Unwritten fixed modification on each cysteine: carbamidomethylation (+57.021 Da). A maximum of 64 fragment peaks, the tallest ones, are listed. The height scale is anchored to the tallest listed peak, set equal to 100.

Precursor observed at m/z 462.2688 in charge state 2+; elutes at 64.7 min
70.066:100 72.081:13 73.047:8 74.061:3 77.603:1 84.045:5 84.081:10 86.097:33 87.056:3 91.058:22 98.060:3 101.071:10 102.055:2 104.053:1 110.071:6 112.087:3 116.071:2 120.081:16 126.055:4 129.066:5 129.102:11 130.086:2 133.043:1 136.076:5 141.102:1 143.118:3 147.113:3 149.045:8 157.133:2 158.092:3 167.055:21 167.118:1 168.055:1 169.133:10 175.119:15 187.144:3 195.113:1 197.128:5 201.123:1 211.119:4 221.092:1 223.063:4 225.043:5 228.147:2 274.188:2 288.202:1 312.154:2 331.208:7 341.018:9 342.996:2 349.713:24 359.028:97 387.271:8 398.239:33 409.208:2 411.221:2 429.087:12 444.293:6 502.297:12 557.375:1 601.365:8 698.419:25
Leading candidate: GAPPVDVLR (firm, 99%)
Modifications: none
Error: -0.6 ppm
Backbone bonds with an ion: 7 of 8
Protein: Collagen alpha-2(XI) chain (COL11A2, P13942)
Taxon: Homo sapiens
Stretches of unproven order: G1-A2
Fragment ions: Imm-P at 70.066, Imm-V at 72.081, Imm-L/I at 86.097, a2 at 101.071, Imm-R-NH3 at 112.087, b2 at 129.066, y1-NH3 at 158.092, PP-CO internal at 167.118, PV-CO internal at 169.133, y1 at 175.119, PP internal at 195.113, PV internal at 197.128, y2 at 288.202, PVD internal at 312.154, y6++ at 349.713, y3 at 387.271, y7++ at 398.239, PPVD internal at 409.208, PVDV internal at 411.221, y4 at 502.297, y5 at 601.365, y6 at 698.419

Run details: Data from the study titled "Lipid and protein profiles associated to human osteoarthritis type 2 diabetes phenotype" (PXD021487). Species of origin: Homo sapiens. Sample details: material: cartilage tissue; clinical group: osteoarthritis; extract: tryptic peptide digest. Proteins were digested with trypsin. Recorded with HCD fragmentation (instrument: Q Exactive).